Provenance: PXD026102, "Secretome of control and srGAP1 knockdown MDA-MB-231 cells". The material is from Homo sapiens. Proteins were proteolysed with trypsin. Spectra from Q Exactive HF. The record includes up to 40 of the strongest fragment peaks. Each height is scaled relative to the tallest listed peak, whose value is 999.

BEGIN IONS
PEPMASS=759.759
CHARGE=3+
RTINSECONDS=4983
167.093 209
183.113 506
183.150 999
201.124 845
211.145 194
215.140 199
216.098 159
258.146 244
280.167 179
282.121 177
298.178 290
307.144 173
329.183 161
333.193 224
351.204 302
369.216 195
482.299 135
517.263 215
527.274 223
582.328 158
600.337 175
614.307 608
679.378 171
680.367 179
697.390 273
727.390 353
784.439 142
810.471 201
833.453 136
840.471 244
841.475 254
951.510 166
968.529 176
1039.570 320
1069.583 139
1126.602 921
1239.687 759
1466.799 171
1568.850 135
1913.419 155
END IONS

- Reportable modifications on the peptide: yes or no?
  Yes, this peptide carries carbamidomethylation on H18.

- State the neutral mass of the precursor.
  2276.255 Da, obtained as 3 × (m/z − 1.00728).

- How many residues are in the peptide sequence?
  20 residues in total.

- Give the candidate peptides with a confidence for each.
  EVPLSALTNILSAQLISH[Carbamidomethyl]WK
P(correct): 0.90
Alternative assignments: nothing close

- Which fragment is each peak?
  333.193 (y2), 527.274 (y3), 614.307 (y4), 727.390 (y5), 840.471 (y6), 968.529 (y7), 1039.570 (y8), 1126.602 (y9), 1239.687 (y10), 1466.799 (y12), 784.439 (y13(2+)), 951.510 (y7-17), 201.124 (a2), 298.178 (a3), 183.150 (internal PL-28), 211.145 (internal PL), 215.140 (internal LT), 216.098 (internal TN), 282.121 (internal SH[Carbamidomethyl]), 329.183 (internal LTN), 369.216 (internal PLSA), 482.299 (internal PLSAL), 841.475 (y6 M+1)

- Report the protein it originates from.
  Plasminogen activator inhibitor 1 (SERPINE1, P05121), residues 267 to 286.

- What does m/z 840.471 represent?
  It is y6 at m/z 840.471: the last 6 residues (LISHWK), charge 1+.